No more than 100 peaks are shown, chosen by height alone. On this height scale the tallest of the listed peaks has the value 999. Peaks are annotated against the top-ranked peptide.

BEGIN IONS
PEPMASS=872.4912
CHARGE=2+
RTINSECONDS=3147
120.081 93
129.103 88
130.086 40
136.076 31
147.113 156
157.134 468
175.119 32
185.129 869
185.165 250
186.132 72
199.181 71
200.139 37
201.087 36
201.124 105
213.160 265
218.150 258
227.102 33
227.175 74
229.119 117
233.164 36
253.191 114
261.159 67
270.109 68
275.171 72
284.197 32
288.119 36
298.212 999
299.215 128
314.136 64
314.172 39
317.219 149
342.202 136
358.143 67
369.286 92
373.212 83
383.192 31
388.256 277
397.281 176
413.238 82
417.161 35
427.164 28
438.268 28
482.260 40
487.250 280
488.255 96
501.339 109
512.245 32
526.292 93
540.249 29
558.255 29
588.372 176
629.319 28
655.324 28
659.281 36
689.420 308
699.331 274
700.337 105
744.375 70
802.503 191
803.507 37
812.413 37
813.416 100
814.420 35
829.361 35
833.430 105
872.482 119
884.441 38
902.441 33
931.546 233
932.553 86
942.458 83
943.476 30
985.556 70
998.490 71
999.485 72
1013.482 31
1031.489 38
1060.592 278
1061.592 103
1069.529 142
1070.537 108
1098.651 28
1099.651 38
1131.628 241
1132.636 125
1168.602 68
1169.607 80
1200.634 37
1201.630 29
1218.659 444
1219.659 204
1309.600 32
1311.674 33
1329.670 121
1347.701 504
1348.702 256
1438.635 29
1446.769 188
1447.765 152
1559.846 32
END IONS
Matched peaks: 147.113 [y(1)], 218.150 [y(2)], 317.219 [y(3)], 388.256 [y(4)], 501.339 [y(5)], 588.372 [y(6)], 689.420 [y(7)], 802.503 [y(8)], 931.546 [y(9)], 1060.592 [y(10)], 1131.628 [y(11)], 1218.659 [y(12)], 1347.701 [y(13)], 1446.769 [y(14)], 1559.846 [y(15)], 185.129 [b(2)], 298.212 [b(3)], 397.281 [b(4)], 129.103 [y(1)-H2O], 130.086 [y(1)-NH3], 200.139 [y(2)-H2O], 201.124 [y(2)-NH3], 157.134 [a(2)], 369.286 [a(4)], 185.165 [int. LV-CO], 199.181 [int. IL-CO], 201.087 [int. AE], 213.160 [int. LV], 227.175 [int. IL], 229.119 [int. VE], 270.109 [int. ESA-H2O], 284.197 [int. LAV], 288.119 [int. ESA], 342.202 [int. LVE], 417.161 [int. ESAE], 186.132 [b(2) isotope], 299.215 [b(3) isotope], 803.507 [y(8) isotope], 932.553 [y(9) isotope], 1061.592 [y(10) isotope], 1132.636 [y(11) isotope], 1219.659 [y(12) isotope], 1348.702 [y(13) isotope], 1447.765 [y(14) isotope]
Best candidate: AILVESAEELTSLAVAK
Estimated confidence: 0.99
Calculated monoisotopic mass: 1742.9666 Da | Precursor error: +0.7 ppm | Explained intensity: 70% | Bonds covered: 15 of 16 | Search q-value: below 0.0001 | Observed mass: 1742.968 Da

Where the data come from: Enzyme used for proteolysis: trypsin. Note that the instrument was Q Exactive.